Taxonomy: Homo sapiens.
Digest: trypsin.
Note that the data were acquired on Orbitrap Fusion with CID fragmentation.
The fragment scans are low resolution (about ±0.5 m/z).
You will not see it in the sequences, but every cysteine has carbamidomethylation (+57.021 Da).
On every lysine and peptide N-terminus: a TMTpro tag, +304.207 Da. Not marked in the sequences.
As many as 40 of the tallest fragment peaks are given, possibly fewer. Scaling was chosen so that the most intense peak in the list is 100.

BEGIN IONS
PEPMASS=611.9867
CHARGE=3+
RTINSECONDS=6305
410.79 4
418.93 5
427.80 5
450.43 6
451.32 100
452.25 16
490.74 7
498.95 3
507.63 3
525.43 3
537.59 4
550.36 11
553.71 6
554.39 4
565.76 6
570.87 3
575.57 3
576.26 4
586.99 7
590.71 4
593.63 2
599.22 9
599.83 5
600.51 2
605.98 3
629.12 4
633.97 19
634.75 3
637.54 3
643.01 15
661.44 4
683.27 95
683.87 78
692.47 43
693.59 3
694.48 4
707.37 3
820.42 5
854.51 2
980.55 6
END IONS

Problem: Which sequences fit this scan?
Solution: CIELCCGSVK
Confidence in the match: very high

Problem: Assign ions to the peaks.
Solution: y1+ (451.32) | y2+ (550.36) | y3+ (637.54) | y4+ (694.48) | y5+ (854.51) | y5++ (427.80) | b3+ (707.37) | b4+ (820.42) | b5+ (980.55) | b5++ (490.74) | b6++ (570.87) | b7++ (599.22) | b8++ (643.01) | b9++ (692.47) | b8-H2O++ (633.97) | b9-H2O++ (683.27) | y1+ isotope (452.25)

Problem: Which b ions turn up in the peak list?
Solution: b3, b4, b5, b6, b7, b8 and b9.

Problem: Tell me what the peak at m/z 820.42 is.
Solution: mz=820.42; ion=b4+; description=the first 4 residues (CIEL), charge 1+

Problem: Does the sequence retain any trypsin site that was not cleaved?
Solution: No site was missed.

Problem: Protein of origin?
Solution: Sodium/potassium-transporting ATPase subunit alpha-1 (ATP1A1, P05023), residues 459 to 468.